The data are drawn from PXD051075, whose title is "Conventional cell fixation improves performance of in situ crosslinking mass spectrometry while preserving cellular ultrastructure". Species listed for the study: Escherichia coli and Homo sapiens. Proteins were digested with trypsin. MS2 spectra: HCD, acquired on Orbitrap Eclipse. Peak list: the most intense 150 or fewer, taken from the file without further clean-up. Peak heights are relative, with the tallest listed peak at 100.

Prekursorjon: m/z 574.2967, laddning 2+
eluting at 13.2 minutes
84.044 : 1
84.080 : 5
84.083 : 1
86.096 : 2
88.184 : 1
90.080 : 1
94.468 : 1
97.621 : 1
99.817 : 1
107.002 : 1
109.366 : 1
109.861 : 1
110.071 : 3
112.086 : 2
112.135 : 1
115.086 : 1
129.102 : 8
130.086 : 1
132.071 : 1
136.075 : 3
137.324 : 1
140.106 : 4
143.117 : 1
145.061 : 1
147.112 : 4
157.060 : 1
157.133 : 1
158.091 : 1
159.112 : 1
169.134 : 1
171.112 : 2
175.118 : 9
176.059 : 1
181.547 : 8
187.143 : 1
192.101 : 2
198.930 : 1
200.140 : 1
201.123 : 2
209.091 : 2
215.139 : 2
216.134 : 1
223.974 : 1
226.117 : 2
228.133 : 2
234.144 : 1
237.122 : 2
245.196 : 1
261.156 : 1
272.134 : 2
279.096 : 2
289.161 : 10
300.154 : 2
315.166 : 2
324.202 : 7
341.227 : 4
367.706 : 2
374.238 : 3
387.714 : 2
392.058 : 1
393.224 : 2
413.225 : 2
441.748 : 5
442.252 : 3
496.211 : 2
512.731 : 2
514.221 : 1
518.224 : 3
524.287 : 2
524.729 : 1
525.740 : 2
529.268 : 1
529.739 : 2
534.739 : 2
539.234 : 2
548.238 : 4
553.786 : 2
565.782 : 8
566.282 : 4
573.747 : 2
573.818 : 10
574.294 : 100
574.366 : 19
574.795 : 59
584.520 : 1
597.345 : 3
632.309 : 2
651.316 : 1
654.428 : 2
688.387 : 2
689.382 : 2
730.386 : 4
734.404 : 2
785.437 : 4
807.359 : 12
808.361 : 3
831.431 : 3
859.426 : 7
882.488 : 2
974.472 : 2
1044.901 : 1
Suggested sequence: K[+56.0262]RPYEENR
P(correct): 0.80
Interpreted peaks: parent^2 574.294, parent^2+i 574.795, y6 807.359, y2 289.161, y1 175.118, parent-NH3^2 565.782, b6 859.426, b2-NH3 324.202, parent-NH3^2+i 566.282, b5 730.386, b2 341.227, a6 831.431, y6+i 808.361, imm Y 136.075, imm R-NH3 112.086, y2-NH3 272.134, y1-NH3 158.091, a1 157.133, imm E-H2O 84.044